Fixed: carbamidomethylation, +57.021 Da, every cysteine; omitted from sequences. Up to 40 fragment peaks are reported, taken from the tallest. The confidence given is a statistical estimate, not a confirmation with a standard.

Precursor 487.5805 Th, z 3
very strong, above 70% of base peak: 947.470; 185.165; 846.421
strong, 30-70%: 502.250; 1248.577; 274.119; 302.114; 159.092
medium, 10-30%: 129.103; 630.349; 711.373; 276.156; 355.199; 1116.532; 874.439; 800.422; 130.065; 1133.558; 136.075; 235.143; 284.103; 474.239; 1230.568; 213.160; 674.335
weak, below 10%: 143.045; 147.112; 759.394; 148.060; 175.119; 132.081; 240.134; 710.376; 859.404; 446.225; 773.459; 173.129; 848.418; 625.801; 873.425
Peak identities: 947.470 y8 | 185.165 a2 | 846.421 y7 | 502.250 y4 | 1248.577 y10 | 274.119 internal DW-CO | 302.114 internal DW | 159.092 W immonium | 630.349 y5 | 276.156 y2 | 355.199 internal EKP | 1116.532 y9-NH3 | 1133.558 y9 | 474.239 y8 2+ | 1230.568 y10-H2O | 213.160 b2 | 674.335 y11 2+ | 759.394 y6 | 148.060 y1 | 446.225 internal TSEK
Proposed peptide: IVDWTSEKPEKE [0.99]
Mods: none
Elemental formula: C65H101N15O23
Theoretical neutral mass: 1459.7195 Da
Cleavages seen: 10 of 11
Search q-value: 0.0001
From protein: carbonyl reductase (NADPH) (LOC113497936, A0A7E5VYY2)
Protein's organism: Trichoplusia ni
Precursor neutral mass: 1459.720 Da

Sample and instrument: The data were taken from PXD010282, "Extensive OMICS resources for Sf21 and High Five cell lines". The study covers Spodoptera frugiperda and Trichoplusia ni. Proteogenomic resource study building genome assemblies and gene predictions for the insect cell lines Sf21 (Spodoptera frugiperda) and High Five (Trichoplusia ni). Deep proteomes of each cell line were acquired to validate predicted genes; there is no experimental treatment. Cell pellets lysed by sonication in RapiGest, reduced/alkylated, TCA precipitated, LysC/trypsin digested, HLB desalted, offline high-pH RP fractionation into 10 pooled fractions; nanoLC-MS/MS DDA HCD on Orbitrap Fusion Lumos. Cleaved with trypsin. The peak lists were processed by MaxQuant, which moves fragments of known charge to their 1+ m/z.